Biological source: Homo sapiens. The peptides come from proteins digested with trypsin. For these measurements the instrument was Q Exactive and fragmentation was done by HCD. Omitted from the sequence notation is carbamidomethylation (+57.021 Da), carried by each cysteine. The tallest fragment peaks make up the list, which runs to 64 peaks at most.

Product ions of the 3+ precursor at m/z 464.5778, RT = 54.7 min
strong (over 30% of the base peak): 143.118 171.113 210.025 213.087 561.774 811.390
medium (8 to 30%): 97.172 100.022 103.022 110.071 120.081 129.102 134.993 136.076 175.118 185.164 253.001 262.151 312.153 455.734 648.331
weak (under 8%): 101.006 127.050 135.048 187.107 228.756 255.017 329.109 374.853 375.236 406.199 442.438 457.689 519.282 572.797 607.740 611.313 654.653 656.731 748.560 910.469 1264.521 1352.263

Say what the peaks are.
y1 = 175.118, y2 = 262.151, y4 = 519.282, y5 = 648.331, y6 = 811.390, y6++ = 406.199, y7 = 910.469, y7++ = 455.734, y9++ = 561.774, y9+++ = 374.853, y10++ = 611.313, b2 = 171.113, a2 = 143.118, internal-PD = 213.087, internal-VPD = 312.153, immonium Y = 136.076

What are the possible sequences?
{"GIVPDVYEKESR": "99%"}